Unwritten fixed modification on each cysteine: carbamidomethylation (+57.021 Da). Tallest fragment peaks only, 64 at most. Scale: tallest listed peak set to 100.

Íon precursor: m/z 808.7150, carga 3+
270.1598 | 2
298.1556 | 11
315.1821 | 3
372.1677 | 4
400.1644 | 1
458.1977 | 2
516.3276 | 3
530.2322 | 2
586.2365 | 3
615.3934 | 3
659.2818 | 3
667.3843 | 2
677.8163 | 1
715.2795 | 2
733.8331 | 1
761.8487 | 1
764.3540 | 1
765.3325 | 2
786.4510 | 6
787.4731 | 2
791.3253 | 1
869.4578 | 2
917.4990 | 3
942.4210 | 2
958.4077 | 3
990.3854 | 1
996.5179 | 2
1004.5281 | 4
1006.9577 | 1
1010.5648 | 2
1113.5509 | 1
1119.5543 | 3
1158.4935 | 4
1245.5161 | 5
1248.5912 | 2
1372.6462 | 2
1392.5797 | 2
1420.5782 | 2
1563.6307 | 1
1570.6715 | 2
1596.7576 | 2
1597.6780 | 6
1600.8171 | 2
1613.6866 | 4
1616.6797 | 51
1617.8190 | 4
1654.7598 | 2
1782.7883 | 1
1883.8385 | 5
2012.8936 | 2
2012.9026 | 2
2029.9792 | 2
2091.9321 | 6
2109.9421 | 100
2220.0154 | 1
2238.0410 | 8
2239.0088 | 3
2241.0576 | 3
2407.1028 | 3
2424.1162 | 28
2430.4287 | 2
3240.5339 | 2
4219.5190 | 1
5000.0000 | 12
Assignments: 298.1556 -> b2-17 | 315.1821 -> b2 | 516.3276 -> y4 | 586.2365 -> int PETEE | 615.3934 -> y5 | 715.2795 -> int PETEEE | 786.4510 -> y7 | 917.4990 -> y8 | 942.4210 -> y16^2+ | 1004.5281 -> y9 | 1006.9577 -> y17^2+ | 1119.5543 -> y10 | 1158.4935 -> b9-18 | 1248.5912 -> y11 | 1420.5782 -> b11 | 1782.7883 -> y15 | 1883.8385 -> y16 | 2012.8936 -> y17 | 2091.9321 -> y18-18 | 2109.9421 -> y18 | 2220.0154 -> y19-18 | 2238.0410 -> y19 | 2424.1162 -> prec
Interpretation: WKPETEEEFEDSMGNVVNKR (99%)
PTMs: none | Precursor mass error: +6.9 ppm | Intensity explained: 58% | Bond coverage: 12 of 19 | Neutral mass: 2423.123 Da | Order taken from the database: E6-F9, G14-N15, V17-R20
Probably co-isolated: SHFSAEFCDFVDR, charge 2, m/z 808.85; its peaks: 372.1677 -> b3 | 530.2322 -> b5 | 659.2818 -> b6 | 958.4077 -> y7 | 1245.5161 -> y10 | 1392.5797 -> y11

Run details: Sample from Adineta vaga. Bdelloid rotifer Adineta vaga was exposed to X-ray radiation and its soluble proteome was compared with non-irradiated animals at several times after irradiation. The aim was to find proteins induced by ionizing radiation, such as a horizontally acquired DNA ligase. The sample: material: whole animal soluble protein extract. The digesting enzyme was trypsin. Instrument used: timsTOF Pro.